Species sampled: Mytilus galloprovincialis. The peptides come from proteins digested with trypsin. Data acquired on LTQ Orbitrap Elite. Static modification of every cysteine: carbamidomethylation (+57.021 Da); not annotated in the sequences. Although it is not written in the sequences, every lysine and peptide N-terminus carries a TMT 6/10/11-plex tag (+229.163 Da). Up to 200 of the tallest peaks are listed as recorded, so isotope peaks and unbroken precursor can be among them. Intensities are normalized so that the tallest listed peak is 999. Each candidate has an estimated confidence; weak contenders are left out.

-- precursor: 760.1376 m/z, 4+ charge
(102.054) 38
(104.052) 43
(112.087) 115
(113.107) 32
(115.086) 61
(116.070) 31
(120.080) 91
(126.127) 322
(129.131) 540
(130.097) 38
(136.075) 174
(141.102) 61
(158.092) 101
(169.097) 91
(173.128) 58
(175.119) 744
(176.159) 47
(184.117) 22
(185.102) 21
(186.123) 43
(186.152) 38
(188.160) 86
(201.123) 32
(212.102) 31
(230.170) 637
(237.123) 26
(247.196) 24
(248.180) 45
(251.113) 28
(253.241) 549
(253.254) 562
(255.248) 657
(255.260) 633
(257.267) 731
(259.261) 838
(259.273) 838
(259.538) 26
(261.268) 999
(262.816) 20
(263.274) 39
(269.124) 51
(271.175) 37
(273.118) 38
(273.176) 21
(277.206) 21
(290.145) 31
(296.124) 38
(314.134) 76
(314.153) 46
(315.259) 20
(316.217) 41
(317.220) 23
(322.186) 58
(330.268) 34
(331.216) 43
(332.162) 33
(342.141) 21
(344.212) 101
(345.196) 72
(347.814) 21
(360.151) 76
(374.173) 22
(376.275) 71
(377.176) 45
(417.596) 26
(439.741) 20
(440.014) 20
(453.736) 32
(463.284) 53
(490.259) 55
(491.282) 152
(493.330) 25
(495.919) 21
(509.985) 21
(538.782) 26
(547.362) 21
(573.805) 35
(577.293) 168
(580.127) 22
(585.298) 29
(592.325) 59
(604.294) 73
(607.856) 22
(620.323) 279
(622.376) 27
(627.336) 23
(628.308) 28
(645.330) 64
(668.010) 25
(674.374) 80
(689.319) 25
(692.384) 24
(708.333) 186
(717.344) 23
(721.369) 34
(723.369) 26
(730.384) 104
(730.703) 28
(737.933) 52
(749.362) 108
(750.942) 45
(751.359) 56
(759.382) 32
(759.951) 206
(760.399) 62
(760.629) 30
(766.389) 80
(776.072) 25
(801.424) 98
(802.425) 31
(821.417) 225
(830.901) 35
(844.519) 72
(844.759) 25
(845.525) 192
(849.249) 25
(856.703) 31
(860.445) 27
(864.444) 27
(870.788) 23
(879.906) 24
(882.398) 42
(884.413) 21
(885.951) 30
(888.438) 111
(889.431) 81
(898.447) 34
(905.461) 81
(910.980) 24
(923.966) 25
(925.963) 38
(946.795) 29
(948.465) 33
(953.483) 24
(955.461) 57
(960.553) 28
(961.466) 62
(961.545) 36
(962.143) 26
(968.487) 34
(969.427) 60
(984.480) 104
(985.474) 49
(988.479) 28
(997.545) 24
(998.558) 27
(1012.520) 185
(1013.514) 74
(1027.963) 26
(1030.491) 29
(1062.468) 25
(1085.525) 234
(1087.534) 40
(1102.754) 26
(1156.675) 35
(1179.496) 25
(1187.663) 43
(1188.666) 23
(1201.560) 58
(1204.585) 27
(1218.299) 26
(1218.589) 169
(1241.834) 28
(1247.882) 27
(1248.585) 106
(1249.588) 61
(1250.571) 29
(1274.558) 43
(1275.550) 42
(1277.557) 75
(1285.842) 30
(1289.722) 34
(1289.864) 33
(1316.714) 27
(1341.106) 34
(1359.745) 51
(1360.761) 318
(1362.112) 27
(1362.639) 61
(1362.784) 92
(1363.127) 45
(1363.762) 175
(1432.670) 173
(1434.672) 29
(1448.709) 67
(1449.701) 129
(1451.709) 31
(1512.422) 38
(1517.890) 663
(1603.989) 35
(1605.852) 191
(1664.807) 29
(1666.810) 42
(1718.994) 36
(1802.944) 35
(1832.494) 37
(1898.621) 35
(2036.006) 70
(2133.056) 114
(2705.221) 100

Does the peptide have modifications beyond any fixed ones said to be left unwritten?
No, nothing to report.

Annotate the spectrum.
y1 +R = 175.119 | y2 +D = 290.145 | y3 +S = 377.176 | y4 +L = 490.259 | y5 +S = 577.293 | y6 +M = 708.333 | y7 +L = 821.417 | y8 +Y = 984.480 | y9 +T = 1085.525 | y10 +Y = 1248.585 | y11 +K = 1605.852 | y15 = 2036.006 | y16 +P = 2133.056 | b1 +N = 344.212 | b2 +F = 491.282 | b3 +E = 620.323 | b4 +E = 749.362 | b5 +R = 905.461 | b8 +PTD = 1218.589 | b10 +VD = 1432.670 | y1-NH3 = 158.092 | y2-NH3 = 273.118 | y3-NH3 = 360.151 | y4-NH3^2 = 237.123 | b5-NH3 = 888.438 | b8-NH3 = 1201.560 | b12-NH3^2 = 968.487 | a1 = 316.217 | a2 = 463.284 | a3 = 592.325 | a4 = 721.369 | int. PTD-H2O = 296.124 | int. PTD = 314.134 | int. LMS-H2O = 314.153 | int. LMS = 332.162 | int. KYT = 622.376 | E immonium = 102.054 | M immonium = 104.052 | R-NH3 immonium = 112.087 | F immonium = 120.080 | Y immonium = 136.075 | whole tag = 230.170 | reporter = 126.127 | reporter = 129.131 | y10 M+1 = 1249.588

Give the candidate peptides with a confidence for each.
1. NFEERPTDVDKYTYLMSLSDR [99%]